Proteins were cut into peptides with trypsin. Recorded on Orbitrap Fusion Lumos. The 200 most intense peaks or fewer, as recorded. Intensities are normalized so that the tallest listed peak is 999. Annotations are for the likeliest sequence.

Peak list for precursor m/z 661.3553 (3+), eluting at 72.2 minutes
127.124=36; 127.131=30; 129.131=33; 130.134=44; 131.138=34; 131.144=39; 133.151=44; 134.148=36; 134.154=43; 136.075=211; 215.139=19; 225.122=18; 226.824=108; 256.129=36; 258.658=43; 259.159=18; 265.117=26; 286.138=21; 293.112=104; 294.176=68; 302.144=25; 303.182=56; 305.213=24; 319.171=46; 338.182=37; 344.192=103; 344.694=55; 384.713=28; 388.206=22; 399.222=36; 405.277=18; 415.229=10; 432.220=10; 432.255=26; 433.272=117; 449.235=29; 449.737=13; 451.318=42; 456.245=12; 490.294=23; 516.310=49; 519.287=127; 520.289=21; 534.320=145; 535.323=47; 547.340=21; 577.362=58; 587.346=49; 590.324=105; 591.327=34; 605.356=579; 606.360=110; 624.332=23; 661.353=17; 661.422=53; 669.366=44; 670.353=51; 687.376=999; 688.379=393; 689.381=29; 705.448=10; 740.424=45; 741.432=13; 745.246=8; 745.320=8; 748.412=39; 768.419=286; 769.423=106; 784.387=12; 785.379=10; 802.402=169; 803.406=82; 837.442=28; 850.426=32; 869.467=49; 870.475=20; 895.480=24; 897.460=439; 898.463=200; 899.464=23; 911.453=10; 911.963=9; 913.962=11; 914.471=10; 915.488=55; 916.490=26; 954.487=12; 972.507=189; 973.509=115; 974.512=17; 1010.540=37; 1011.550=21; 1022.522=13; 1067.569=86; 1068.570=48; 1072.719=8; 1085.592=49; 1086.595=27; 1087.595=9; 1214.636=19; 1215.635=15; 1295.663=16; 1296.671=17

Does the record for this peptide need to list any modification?
Affirmative: a TMTpro tag on the N-terminus.

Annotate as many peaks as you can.
127.124 reporter ion; 127.131 reporter ion; 129.131 reporter ion; 130.134 reporter ion; 131.138 reporter ion; 131.144 reporter ion; 133.151 reporter ion; 134.148 reporter ion; 134.154 reporter ion; 136.075 immonium Y; 256.129 internal PAS; 265.117 internal YE-28; 286.138 internal GLD; 293.112 internal YE; 302.144 y3-17; 305.213 whole tag; 319.171 y3; 344.192 y7^2; 344.694 y7^2 iso1; 399.222 internal LGLD; 405.277 a1; 415.229 y4-17; 432.255 y4; 433.272 b1; 456.245 internal PASLS; 516.310 b2-18; 519.287 y5; 520.289 y5 iso1; 534.320 b2; 535.323 b2 iso1; 577.362 a3; 587.346 b3-18; 590.324 y6; 591.327 y6 iso1; 605.356 b3; 606.360 b3 iso1; 661.353 p^3; 669.366 y7-18; 670.353 y7-17; 687.376 y7; 688.379 y7 iso1; 689.381 y7 iso2; 740.424 a4; 741.432 a4 iso1; 768.419 b4; 769.423 b4 iso1; 784.387 y8-18; 785.379 y8-17; 802.402 y8; 803.406 y8 iso1; 869.467 a5; 870.475 a5 iso1; 897.460 b5; 898.463 b5 iso1; 899.464 b5 iso2; 915.488 y9; 916.490 y9 iso1; 972.507 y10; 973.509 y10 iso1; 974.512 y10 iso2; 1010.540 b6; 1011.550 b6 iso1; 1067.569 b7; 1068.570 b7 iso1; 1085.592 y11; 1086.595 y11 iso1; 1087.595 y11 iso2; 1214.636 y12; 1215.635 y12 iso1

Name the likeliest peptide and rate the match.
1. (+304.21)-QTAYELGLDPASLSGR - 99%
Looks chimeric with: (+304.21)-MSTPEIGQGTLIDYR (3+, m/z 662.35): 338.182 y2; 624.332 b3; 837.442 y7; 850.426 b5; 1022.522 y9